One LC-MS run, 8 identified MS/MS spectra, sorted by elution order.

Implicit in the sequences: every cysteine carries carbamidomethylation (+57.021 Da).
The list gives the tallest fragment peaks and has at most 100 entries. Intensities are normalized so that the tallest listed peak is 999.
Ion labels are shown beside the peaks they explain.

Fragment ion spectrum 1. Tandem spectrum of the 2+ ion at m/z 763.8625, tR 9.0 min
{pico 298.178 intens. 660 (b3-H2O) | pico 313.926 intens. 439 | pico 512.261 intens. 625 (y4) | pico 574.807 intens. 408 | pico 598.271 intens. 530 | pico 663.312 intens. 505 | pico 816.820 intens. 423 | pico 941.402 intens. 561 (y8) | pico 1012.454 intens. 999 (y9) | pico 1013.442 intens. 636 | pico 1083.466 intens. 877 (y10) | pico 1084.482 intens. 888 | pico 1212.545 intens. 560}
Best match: TTIQAADAQDHAER
Estimated probability: 90%
Formula: C61H99N21O25; Theoretical neutral mass: 1525.7121 Da; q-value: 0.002; Precursor neutral mass: 1525.710 Da

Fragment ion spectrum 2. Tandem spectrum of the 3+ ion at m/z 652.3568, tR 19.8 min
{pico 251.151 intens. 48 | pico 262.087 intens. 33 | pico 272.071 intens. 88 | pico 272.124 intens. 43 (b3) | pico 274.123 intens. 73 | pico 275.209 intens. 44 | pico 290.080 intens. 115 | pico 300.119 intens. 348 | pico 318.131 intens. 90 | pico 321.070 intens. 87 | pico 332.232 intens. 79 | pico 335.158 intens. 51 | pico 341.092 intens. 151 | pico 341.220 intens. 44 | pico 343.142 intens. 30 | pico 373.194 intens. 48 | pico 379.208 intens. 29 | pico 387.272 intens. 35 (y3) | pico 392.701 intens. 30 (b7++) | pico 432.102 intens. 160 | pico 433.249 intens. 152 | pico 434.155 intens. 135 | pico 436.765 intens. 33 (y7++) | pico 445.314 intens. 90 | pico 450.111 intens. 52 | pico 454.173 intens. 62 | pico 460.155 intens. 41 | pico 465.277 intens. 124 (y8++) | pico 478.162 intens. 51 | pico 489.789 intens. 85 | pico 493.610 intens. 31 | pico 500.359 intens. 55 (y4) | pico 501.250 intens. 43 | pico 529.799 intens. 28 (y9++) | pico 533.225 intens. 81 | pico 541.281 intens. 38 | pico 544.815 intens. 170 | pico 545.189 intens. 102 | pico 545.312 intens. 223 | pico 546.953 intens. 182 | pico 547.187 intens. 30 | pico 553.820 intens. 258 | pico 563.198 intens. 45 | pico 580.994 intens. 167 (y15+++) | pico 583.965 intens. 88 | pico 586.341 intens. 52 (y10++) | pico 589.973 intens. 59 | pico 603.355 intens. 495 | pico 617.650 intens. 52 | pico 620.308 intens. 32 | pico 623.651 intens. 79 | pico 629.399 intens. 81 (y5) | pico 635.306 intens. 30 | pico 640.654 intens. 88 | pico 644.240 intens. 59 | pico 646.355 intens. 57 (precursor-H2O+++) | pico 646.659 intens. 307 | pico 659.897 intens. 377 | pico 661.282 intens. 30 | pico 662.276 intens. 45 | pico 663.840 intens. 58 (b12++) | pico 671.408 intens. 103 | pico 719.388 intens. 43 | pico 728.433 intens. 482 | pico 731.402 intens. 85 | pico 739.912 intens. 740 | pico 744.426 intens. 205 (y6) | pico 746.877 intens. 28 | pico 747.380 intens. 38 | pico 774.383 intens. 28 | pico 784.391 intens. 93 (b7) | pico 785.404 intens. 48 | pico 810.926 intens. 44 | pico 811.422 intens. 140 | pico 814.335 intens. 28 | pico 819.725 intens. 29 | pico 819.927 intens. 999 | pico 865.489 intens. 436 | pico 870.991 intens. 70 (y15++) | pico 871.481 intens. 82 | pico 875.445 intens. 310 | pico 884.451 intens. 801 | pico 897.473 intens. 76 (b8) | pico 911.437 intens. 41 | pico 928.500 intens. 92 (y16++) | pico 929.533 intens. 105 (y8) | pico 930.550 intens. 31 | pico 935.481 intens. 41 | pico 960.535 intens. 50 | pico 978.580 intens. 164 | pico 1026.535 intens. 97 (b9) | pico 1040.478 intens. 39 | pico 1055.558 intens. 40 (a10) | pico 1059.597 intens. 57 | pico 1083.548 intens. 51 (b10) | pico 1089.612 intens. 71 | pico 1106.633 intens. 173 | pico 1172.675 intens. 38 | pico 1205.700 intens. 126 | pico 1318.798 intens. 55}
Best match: VDGQRVEIEGKDEIVLR
Estimated probability: 90%
Formula: C83H143N25O29; Theoretical neutral mass: 1954.0484 Da; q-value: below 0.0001; Protein match: DUF6484 domain-containing protein (MXAN_2094, Q1DAK1); Precursor neutral mass: 1954.049 Da
Probably mixed in: STECCLVQIHGPELGKK (3+, m/z 652.66): y2 275.209, b3 318.131, y3 332.232, y4 445.314, b4 478.162, y6 671.408, y7 728.433, y8 865.489, y9 978.580, y10 1106.633, y11 1205.700

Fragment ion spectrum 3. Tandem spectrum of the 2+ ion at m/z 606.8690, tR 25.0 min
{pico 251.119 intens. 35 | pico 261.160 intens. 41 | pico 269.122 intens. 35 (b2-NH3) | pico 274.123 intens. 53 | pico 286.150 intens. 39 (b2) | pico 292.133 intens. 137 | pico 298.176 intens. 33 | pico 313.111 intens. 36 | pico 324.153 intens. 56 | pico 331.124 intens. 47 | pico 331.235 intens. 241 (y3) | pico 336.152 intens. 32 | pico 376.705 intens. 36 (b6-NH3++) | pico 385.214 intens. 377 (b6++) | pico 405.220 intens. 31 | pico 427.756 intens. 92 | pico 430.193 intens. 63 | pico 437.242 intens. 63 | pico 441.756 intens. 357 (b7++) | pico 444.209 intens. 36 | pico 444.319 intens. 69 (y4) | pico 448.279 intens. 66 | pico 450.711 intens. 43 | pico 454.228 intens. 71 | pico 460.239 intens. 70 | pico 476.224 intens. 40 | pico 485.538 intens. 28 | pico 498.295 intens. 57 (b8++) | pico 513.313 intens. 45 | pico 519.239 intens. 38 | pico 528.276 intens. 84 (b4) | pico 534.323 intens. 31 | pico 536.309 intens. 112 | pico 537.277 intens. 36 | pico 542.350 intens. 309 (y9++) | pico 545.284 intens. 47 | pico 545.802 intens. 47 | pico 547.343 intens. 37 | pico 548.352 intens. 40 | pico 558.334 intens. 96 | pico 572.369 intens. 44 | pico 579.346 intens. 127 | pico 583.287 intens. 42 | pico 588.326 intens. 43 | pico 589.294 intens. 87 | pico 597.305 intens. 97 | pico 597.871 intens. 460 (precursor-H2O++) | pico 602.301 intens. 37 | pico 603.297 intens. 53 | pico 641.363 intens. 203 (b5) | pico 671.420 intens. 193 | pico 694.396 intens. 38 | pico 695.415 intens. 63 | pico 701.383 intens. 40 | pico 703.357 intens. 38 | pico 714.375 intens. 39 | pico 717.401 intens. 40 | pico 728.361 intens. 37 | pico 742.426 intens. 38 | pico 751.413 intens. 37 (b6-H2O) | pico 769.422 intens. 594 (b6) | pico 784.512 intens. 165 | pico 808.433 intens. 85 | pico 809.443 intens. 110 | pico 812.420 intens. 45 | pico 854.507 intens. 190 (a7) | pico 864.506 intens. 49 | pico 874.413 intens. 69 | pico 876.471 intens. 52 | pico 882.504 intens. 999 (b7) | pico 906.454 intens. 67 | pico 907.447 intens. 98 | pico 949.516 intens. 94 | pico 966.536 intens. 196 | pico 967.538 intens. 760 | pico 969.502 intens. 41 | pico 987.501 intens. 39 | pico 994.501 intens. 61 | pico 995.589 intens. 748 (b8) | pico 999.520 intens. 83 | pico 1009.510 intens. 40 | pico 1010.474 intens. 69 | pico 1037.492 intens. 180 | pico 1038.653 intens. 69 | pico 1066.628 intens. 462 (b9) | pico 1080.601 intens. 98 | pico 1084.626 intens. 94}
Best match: EREILQLIAK
Estimated probability: 99%
Formula: C54H97N15O16; Theoretical neutral mass: 1211.7238 Da; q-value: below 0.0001; Protein match: DNA-binding response regulator, LuxR family (MXAN_4072, Q1D523); Precursor neutral mass: 1211.723 Da

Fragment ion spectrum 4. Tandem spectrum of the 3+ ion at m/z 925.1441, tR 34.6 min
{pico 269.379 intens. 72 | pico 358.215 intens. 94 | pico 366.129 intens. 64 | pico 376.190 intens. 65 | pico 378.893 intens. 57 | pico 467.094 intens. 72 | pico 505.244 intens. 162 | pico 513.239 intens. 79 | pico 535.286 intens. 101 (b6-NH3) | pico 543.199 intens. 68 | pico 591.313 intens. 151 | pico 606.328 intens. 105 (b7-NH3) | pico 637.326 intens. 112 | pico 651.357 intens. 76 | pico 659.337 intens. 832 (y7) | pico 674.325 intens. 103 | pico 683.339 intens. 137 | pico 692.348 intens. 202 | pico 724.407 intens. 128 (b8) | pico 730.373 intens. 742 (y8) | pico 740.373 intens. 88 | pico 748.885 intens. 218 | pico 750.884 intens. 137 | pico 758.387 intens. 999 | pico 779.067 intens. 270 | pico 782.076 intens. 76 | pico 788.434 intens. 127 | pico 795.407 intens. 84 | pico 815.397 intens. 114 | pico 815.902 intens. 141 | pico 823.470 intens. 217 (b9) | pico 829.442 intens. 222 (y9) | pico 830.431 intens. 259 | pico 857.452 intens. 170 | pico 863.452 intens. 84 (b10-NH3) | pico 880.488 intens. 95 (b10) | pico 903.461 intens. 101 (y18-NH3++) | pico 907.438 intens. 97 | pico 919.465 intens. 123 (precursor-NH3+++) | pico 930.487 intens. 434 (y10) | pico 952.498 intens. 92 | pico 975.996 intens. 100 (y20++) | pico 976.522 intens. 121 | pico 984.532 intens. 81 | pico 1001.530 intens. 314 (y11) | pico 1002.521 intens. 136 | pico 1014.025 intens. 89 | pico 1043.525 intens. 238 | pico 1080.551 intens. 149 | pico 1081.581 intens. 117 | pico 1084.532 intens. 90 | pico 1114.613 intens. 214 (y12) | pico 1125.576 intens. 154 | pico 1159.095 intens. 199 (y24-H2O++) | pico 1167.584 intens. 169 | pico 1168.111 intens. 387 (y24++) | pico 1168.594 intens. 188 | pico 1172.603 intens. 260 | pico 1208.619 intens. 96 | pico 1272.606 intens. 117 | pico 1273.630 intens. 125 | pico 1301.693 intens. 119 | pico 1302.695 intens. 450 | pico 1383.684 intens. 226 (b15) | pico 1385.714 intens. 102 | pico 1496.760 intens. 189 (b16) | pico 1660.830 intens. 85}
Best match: QPGVGLATVGAETSDLYLATVAPGSAAEK
Estimated probability: 90%
Formula: C121H197N31O43; Theoretical neutral mass: 2772.4182 Da; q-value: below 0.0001; Protein match: Peptidase, M50A (S2P protease) subfamily (MXAN_2557, Q1D997); Precursor neutral mass: 2772.410 Da

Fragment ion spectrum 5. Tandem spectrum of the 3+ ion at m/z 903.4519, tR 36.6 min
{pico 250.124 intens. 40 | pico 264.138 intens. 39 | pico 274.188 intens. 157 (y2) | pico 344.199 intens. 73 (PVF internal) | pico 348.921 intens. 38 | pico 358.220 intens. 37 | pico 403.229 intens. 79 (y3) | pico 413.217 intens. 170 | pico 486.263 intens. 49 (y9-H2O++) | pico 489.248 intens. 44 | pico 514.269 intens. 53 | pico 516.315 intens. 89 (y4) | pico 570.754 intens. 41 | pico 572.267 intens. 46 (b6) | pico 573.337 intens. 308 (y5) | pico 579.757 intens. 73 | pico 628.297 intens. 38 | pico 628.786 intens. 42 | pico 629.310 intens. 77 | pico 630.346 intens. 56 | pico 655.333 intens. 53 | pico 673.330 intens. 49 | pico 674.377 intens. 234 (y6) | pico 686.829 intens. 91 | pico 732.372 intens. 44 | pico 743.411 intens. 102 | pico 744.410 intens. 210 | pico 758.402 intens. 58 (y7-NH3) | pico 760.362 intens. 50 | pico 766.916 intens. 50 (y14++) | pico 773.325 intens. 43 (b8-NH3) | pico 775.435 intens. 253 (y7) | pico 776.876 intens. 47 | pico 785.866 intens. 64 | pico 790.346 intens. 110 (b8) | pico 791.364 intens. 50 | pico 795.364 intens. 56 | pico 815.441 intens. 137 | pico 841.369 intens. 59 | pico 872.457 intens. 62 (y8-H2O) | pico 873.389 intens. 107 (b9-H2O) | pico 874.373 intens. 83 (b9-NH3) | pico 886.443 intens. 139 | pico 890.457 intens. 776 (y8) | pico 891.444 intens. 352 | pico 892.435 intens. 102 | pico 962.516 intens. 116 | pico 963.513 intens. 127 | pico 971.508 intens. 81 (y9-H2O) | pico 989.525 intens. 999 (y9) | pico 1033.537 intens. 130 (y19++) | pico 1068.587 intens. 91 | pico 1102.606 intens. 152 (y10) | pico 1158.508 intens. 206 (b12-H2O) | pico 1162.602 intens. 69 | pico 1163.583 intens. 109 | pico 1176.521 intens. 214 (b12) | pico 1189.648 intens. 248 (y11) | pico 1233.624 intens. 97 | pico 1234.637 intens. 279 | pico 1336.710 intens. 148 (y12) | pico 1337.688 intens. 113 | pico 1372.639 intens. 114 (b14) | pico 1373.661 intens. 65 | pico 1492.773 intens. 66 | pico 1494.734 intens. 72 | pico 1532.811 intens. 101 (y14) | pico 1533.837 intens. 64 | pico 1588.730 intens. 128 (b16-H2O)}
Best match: NVGDSVAM(ox)TPSTPVFSIVDTTGLEVR
Estimated probability: 99%
Formula: C116H190N30O42S; Theoretical neutral mass: 2707.3375 Da; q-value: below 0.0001; Protein match: Efflux transporter, RND family, MFP subunit (MXAN_2968, Q1D846); Precursor neutral mass: 2707.334 Da

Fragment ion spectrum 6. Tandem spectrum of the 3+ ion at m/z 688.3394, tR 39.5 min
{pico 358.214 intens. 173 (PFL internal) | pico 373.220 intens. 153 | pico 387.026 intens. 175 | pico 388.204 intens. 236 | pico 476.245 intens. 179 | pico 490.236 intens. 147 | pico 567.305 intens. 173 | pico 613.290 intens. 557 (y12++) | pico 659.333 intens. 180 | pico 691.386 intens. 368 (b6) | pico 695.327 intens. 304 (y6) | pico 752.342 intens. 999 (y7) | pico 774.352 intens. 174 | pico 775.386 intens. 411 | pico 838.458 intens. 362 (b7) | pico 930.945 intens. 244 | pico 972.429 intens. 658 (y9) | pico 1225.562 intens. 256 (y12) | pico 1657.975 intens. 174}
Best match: IGYPFLFPGVGYGGSCFPK
Estimated probability: 90%
Formula: C101H139N21O24S; Theoretical neutral mass: 2062.0023 Da; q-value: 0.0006; Protein match: UDP-glucose 6-dehydrogenase (MXAN_1048, Q1DDG4); Precursor neutral mass: 2061.996 Da

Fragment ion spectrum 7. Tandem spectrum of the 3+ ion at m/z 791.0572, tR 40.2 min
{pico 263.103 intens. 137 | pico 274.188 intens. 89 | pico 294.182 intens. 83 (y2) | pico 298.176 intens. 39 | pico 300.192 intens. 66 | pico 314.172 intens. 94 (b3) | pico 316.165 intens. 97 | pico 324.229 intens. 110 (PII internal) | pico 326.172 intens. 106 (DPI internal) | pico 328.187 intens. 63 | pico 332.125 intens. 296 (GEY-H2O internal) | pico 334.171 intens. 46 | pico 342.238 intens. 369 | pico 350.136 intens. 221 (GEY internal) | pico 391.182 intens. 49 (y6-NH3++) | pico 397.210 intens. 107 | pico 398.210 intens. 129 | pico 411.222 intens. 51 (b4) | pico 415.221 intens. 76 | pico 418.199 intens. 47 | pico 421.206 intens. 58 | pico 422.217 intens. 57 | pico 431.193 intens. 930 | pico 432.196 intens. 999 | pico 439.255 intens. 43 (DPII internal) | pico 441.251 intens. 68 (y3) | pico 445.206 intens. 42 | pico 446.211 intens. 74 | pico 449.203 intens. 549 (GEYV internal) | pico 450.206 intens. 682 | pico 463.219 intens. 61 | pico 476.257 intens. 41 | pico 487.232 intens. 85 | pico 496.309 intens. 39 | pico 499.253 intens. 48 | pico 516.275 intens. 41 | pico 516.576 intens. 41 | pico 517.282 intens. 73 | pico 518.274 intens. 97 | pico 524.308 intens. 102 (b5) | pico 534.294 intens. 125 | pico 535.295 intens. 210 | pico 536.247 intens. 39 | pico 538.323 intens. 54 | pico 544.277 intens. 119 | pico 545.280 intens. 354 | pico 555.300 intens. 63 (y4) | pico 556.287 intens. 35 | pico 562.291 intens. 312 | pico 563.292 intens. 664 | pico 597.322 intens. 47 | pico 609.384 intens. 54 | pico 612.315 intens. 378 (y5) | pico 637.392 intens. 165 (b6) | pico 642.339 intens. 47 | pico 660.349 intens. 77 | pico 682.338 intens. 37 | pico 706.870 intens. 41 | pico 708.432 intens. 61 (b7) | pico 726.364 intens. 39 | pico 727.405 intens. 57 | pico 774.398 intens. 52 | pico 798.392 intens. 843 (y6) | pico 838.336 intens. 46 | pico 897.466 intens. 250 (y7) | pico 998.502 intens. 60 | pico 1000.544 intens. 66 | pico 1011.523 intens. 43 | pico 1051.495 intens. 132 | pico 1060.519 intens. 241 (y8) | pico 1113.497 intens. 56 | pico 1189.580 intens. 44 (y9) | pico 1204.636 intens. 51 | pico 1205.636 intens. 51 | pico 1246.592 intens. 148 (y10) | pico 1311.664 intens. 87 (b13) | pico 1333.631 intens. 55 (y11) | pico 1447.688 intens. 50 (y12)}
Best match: VVDPIIASENSGEYVWGNFFK
Estimated probability: 99%
Formula: C111H159N25O33; Theoretical neutral mass: 2370.1532 Da; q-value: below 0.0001; Protein match: Oxidoreductase, short chain dehydrogenase/reductase family (MXAN_1171, Q1DD42); Precursor neutral mass: 2370.150 Da

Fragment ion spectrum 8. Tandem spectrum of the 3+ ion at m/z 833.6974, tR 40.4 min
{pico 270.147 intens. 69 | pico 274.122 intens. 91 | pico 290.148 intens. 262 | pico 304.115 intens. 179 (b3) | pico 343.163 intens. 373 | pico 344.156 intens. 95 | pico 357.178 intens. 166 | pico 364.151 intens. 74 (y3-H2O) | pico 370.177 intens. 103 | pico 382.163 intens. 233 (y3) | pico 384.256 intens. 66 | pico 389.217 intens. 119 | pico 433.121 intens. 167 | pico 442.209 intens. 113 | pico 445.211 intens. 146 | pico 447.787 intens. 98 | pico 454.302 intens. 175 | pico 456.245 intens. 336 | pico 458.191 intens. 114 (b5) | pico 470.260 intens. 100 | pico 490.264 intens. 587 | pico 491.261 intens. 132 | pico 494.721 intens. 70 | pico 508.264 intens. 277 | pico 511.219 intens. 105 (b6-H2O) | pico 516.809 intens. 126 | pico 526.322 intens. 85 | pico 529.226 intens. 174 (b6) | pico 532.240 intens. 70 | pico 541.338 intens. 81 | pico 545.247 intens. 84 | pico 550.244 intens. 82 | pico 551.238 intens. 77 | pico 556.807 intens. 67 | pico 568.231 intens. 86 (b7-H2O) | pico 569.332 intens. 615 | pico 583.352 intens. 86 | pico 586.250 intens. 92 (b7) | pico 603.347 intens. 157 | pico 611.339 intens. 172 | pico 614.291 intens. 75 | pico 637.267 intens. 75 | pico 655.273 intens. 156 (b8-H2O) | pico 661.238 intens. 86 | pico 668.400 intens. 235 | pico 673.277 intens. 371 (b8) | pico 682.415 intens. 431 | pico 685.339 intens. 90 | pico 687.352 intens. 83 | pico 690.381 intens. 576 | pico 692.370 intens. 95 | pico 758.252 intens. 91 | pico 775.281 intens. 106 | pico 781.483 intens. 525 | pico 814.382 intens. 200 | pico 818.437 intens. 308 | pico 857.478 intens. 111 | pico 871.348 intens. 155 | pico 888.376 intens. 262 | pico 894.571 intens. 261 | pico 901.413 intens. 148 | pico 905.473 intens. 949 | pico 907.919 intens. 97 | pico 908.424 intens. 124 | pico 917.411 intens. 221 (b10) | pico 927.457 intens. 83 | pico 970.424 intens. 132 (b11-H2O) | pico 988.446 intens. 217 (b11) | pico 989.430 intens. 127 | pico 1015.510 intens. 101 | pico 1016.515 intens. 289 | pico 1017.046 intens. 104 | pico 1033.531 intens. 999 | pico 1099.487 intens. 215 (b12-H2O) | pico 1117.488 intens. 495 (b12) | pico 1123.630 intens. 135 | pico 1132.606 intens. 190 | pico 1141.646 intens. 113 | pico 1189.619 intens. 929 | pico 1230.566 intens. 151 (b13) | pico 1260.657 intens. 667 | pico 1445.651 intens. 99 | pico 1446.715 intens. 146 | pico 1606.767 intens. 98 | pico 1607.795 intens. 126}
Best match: TDSPGAGSPFAEISDDDIDNLFSE
Estimated probability: 90%
Formula: C106H155N25O45; Theoretical neutral mass: 2498.0609 Da; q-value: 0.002; Protein match: Gliding motility protein MglB (mglB, Q1DB03); Precursor neutral mass: 2498.070 Da
Probably mixed in: VLDGAILVLCSVAGVQSQSITVDR (3+, m/z 834.12): y2 290.148, y3 389.217, b5 456.245, y4 490.264, b6 569.332, y5 603.347, b7 682.415, y6 690.381, b8 781.483, y7 818.437, b9 894.571, y8 905.473, y9 1033.531, y10 1132.606, y11 1189.619, y12 1260.657

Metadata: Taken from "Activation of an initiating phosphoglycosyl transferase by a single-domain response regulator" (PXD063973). Sample origin: Myxococcus xanthus DK 1622. The study asks how the phosphorylated single-domain response regulator EpsW activates exopolysaccharide biosynthesis in Myxococcus xanthus. It compares whole-cell proteomes of an epsW deletion mutant and wild type, and uses MiniTurbo proximity labelling (mTurbo-EpsW versus an sfGFP-mTurbo control) in wild type, difE and difD difG mutant backgrounds to find EpsW interaction partners. Recorded for this sample: strain: DK1622 background; material: cells. Digestion: trypsin. Recorded with HCD fragmentation (instrument: Orbitrap Exploris 480).